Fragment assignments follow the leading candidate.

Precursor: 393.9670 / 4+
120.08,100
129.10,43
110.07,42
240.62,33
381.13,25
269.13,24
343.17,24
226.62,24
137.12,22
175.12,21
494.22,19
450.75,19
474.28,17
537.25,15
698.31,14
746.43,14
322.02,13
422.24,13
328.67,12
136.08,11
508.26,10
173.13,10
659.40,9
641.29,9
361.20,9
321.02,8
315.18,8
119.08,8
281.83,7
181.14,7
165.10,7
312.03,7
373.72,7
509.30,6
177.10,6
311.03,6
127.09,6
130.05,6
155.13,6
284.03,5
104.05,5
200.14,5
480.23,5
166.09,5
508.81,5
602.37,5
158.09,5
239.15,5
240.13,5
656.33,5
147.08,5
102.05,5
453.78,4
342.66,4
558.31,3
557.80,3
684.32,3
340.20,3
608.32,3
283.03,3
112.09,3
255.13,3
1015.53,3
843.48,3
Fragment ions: [(112.09, "Imm-R-NH3"), (158.09, "y1-NH3"), (175.12, "y1"), (281.83, "y7^3+"), (328.67, "b6-NH3^2+"), (361.20, "y2"), (373.72, "y6^2+"), (422.24, "y7^2+"), (450.75, "y8^2+"), (474.28, "y3"), (508.26, "y9^2+"), (557.80, "y10^2+"), (558.31, "y10^2+ isotope"), (602.37, "y4"), (608.32, "y11^2+"), (656.33, "b6-NH3"), (659.40, "y5"), (746.43, "y6"), (843.48, "y7"), (1015.53, "y9")]
ID: TQKTVDGPSGKLWR
Confidence in the match: 99%
Modifications: none
Elemental formula: C69H113N21O21
Calculated monoisotopic mass: 1571.8420 Da
Precursor mass error: -2.0 ppm
Explained intensity: 22%
Bonds covered: 11 of 13
Protein match: Glyceraldehyde-3-phosphate dehydrogenase (GAPDH, P04406)
Location: 184-197
Species: Homo sapiens
Measured neutral mass: 1571.839 Da
Residues whose order the peaks leave open: T1-K3

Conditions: Biological source: Homo sapiens. Sample details: material: cell lysate; method: SILAC, Q Exactive; silac pair: MCF-10A vs MCF-7. Fragmentation was done with HCD.